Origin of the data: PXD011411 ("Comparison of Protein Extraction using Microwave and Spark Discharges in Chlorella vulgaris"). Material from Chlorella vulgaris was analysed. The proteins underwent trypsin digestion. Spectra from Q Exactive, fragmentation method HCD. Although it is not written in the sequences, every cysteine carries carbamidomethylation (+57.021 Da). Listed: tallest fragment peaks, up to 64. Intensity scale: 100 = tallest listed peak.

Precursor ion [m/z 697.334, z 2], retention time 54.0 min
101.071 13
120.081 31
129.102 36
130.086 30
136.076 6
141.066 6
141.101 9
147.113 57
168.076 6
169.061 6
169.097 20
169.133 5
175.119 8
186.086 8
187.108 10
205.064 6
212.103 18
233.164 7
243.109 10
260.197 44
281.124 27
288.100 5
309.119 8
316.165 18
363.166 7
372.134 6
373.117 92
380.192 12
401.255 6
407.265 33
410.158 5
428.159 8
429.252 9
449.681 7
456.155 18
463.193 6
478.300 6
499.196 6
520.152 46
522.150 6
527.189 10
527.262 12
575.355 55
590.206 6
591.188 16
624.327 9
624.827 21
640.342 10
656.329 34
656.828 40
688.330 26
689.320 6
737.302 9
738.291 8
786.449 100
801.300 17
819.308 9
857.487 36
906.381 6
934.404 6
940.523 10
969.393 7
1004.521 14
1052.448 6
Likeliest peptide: QGGM[Oxidation]M[Oxidation]APNPAFLK - high
Modifications: oxidation on M4 and oxidation on M5
Chemical formula: C60H96N16O18S2
Monoisotopic mass: 1392.6530 Da
Species: Chlorella vulgaris
Order not shown by the fragments: Q1-G2, P7-N8
Assigned peaks: 101.071 [a1]; 120.081 [F immonium]; 129.102 [y1-H2O]; 130.086 [y1-NH3]; 141.101 [int. AP-CO]; 147.113 [y1]; 168.076 [b2-H2O]; 169.061 [b2-NH3]; 169.097 [int. AP]; 186.086 [b2]; 205.064 [int. GM[Oxidation]]; 212.103 [int. PN]; 243.109 [b3]; 260.197 [y2]; 316.165 [int. PAF]; 372.134 [b4-H2O]; 373.117 [b4-NH3]; 380.192 [int. APNP]; 407.265 [y3]; 429.252 [y8++]; 478.300 [y4]; 520.152 [b5-NH3]; 527.262 [int. PNPAF]; 575.355 [y5]; 590.206 [b6-H2O]; 591.188 [b6-NH3]; 640.342 [int. PNPAFL]; 688.330 [prec-H2O++]; 786.449 [y7]; 801.300 [b8-H2O]; 819.308 [b8]; 857.487 [y8]; 940.523 [y9-CH4SO]; 969.393 [b10-H2O]; 1004.521 [y9]